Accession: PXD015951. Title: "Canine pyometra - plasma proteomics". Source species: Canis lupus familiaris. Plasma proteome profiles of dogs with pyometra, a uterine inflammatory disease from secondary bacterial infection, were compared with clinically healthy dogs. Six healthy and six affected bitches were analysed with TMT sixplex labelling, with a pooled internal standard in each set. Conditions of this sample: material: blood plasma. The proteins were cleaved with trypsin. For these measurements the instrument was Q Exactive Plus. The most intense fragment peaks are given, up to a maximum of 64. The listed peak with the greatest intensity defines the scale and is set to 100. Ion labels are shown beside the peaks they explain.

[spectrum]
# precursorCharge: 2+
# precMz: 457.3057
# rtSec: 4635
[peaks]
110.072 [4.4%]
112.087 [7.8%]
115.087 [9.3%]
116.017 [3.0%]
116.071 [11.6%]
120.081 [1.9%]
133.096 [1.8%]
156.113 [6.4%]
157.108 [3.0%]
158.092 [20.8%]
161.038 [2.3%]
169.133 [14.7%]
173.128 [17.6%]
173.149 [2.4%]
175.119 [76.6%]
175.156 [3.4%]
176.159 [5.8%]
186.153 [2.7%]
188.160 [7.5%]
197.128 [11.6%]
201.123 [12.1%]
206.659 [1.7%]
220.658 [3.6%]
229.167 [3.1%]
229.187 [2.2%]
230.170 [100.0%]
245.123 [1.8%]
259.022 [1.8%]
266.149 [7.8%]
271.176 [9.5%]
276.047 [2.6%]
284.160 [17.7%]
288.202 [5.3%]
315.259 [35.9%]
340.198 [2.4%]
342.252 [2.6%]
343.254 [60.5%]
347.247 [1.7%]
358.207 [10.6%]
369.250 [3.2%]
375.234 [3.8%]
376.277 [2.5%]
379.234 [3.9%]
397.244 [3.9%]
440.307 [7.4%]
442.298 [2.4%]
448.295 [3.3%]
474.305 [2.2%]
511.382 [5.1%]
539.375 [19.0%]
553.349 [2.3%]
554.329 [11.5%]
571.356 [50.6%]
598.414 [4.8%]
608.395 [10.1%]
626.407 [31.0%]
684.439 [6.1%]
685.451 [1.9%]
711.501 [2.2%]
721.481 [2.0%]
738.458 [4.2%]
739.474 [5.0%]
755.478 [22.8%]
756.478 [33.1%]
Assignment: no peptide assigned
Neutral mass: 912.597 Da